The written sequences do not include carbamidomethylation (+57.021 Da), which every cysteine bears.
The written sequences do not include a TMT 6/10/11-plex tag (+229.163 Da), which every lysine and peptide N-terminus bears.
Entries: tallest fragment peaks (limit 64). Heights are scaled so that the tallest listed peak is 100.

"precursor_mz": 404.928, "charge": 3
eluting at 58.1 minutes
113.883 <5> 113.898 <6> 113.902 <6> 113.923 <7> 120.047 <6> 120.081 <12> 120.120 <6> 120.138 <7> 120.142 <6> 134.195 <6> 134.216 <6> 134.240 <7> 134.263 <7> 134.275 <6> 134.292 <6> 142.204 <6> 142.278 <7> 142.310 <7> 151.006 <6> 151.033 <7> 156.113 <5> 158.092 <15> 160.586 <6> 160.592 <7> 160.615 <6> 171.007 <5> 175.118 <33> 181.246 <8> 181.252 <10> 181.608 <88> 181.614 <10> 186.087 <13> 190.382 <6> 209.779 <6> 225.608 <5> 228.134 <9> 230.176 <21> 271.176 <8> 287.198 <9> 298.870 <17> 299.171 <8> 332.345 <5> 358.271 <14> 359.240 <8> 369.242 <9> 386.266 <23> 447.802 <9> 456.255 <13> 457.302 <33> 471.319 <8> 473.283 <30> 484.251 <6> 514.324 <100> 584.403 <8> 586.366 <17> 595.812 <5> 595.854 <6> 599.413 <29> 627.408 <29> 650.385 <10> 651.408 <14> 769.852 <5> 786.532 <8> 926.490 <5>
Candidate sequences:
  GVAGLINAIR	99%
Modifications: only the fixed ones | Intensity explained: 45% | Protein match: Protein MalY (malY, P23256) | Taxon: Escherichia coli | Order not shown by the fragments: G1-V2, A8-I9
Matched peaks:
  175.118 y1
  359.240 y3
  473.283 y4
  586.366 y5
  386.266 b2
  457.302 b3
  514.324 b4
  627.408 b5
  158.092 y1-NH3
  271.176 y2-NH3
  456.255 y4-NH3
  358.271 a2
  599.413 a5
  228.134 internal VAG
  299.171 internal INA

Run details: The sample originates from Escherichia coli. The study tests how a high-abundance recombinant protein (BSA) interferes with quantification of E. coli host cell proteins in TMT-multiplexed carrier-proteome experiments. It compares MS2 and MS3 (SPS with real-time search) acquisition methods and introduces an interference detection channel to flag co-isolation and co-fragmentation. Sample conditions: strain: DH5-alpha; material: cell lysate digest; medium: LB broth. Protease for the digest: trypsin. Mass spectrometer Orbitrap Fusion, fragmentation HCD.